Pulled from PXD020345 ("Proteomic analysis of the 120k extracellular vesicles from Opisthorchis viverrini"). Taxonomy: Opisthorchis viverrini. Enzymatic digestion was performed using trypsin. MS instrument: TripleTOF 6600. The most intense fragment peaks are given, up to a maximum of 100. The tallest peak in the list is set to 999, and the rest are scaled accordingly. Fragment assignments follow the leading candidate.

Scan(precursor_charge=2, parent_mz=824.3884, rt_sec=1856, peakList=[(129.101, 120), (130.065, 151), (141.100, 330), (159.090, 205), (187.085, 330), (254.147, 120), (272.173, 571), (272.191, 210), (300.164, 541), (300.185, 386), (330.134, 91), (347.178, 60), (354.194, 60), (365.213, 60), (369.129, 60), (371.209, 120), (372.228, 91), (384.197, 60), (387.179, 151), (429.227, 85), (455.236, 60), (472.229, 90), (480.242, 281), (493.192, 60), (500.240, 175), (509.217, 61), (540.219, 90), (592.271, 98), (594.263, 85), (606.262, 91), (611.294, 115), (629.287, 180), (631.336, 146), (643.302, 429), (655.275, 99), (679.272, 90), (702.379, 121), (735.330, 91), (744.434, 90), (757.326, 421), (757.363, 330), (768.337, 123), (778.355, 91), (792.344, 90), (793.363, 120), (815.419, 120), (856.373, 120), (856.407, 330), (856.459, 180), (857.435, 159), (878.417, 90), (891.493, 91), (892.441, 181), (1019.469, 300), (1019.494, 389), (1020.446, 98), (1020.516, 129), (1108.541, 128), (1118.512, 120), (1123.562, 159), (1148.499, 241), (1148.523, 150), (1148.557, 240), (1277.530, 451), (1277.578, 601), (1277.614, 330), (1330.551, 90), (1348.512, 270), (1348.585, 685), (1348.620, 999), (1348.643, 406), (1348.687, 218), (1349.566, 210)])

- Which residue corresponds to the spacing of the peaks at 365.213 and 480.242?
  The difference is 115.029, which corresponds to aspartate (D), residue mass 115.027.

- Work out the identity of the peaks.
  y3 (365.21) | y4 (480.24) | y5 (643.30) | y6 (757.36) | y7 (856.41) | y8 (1019.49) | y9 (1148.52) | y10 (1277.58) | y11 (1348.62) | b2 (300.16) | b3 (371.21) | b4 (500.24) | b5 (629.29) | b6 (792.34) | y1-18 (129.10) | y11-18 (1330.55) | b5-18 (611.29) | a2 (272.17) | internal-AEEY (493.19) | W immonium (159.09)

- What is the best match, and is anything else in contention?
  LWAEEYVNYDFAK
ID confidence: confident, 99%